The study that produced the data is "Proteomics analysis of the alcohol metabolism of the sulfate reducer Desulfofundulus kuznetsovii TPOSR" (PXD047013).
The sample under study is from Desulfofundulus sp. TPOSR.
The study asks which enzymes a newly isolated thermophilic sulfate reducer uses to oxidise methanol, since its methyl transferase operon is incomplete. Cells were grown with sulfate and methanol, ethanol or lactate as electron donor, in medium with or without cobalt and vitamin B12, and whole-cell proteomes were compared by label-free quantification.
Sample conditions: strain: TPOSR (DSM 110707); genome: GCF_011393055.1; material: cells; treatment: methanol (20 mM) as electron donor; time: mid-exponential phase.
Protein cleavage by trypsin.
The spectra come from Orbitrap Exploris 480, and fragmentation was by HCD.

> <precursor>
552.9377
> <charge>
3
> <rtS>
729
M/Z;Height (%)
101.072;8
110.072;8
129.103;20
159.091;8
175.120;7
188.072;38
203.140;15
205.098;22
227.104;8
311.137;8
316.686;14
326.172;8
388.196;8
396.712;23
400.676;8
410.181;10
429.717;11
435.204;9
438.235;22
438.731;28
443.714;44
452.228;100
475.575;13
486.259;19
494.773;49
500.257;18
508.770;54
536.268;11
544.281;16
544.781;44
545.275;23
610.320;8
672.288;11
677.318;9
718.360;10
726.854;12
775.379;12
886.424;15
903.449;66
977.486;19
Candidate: GENHPHQAQKPEVW
Assignment confidence: 0.90
PTMs: none; Monoisotopic mass: 1655.7805 Da; Explained intensity: 11%; Bonds covered: 5 of 13; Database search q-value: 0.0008; Source protein: Large ribosomal subunit protein uL13 (rplM, A0A1M6GB11); Protein positions: 128-141; Observed mass: 1655.791 Da; Termini: one end was not made by the enzyme; Residues the ladder does not order: G1-H4, P5-H6, A8-E12
Ion assignments: 205.10 y(1) +W; 610.32 y(10)²⁺; 672.29 b(6); 400.68 b(7)²⁺ +Q; 677.32 b(12)²⁺; 726.85 b(13)²⁺ +V; 101.07 immonium Q; 110.07 immonium H; 159.09 immonium W